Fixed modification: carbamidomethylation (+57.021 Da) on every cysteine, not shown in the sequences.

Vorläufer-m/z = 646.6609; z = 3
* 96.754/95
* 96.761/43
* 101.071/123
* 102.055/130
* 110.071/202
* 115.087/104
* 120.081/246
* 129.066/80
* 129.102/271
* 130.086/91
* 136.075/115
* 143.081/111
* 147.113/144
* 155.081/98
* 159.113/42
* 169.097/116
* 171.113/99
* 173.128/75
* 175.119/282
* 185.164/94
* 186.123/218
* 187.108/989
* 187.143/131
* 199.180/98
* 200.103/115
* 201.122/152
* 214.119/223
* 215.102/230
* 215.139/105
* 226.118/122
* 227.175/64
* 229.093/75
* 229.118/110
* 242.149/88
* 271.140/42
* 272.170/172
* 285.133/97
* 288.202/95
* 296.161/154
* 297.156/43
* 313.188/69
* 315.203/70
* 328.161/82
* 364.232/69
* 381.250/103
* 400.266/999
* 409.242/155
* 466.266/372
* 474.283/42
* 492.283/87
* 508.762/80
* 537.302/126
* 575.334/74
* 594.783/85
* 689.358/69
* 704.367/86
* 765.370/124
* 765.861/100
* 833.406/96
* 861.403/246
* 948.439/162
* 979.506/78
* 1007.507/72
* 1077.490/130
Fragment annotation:
400.266  y3
466.266  b5
129.102  y1-H2O
861.403  y8
214.119  int AAA
409.242  b4
296.161  b3
147.113  y1
537.302  b6
765.370  y17++
101.071  imm Q
200.103  int GAA
381.250  a4
155.081  a2
130.086  y1-NH3
242.149  int LGA
594.783  y12++
328.161  int GGNV
229.093  int GGN
689.358  y6
313.188  int LGAA
271.140  int GNV
Interpretation: [Gln->pyro-Glu]-QALLGAAAAGGNVGDSSDPRK [90%]
Elemental formula: C80H132N26O30 | Calculated mass: 1936.9603 Da | Bonds covered: 9 of 20 | Observed mass: 1936.961 Da

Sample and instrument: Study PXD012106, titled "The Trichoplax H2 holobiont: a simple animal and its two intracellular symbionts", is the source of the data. Sample origin: Trichoplax sp. H2. Experimental condition: material: whole animals. Proteins were digested with trypsin. Instrument: Q Exactive (fragmentation by HCD).